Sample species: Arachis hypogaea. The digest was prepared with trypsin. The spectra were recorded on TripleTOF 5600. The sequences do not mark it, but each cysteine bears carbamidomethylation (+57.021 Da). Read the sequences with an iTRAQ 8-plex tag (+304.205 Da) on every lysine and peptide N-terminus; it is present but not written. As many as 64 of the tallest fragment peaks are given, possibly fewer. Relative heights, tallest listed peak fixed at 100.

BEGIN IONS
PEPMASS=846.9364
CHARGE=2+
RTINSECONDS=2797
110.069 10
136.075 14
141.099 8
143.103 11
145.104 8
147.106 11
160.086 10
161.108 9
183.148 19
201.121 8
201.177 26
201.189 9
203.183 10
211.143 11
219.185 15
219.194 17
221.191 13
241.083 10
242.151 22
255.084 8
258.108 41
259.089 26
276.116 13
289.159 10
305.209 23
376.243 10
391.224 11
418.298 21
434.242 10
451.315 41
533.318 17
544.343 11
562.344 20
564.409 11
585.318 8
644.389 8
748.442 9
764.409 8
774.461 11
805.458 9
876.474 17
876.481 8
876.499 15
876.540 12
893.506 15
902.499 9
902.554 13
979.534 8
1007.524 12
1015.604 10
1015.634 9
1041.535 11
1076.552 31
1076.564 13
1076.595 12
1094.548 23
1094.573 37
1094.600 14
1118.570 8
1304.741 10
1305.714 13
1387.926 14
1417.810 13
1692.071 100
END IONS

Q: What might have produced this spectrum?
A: ASVWGAMSPIIQE
Estimated confidence: 99%

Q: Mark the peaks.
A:
| m/z | ion |
|---|---|
| 258.108 | y2-H2O |
| 259.089 | y2-NH3 |
| 276.116 | y2 |
| 305.209 | tag ion |
| 376.243 | b1 |
| 544.343 | b3-H2O |
| 562.344 | b3 |
| 805.458 | b5 |
| 876.481 | b6 |
| 1007.524 | b7 |
| 1076.552 | b8-H2O |
| 1094.548 | b8 |

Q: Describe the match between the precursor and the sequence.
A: The deviation from the calculated m/z of 846.9502 is -16.4 ppm.

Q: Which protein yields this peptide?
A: Cupin type-1 domain-containing protein (Ahy_A03g010686, A0A445DN63), residues 376 to 388 (shared; other genes: 1).

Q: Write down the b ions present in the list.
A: b1, b3, b5, b6, b7 and b8.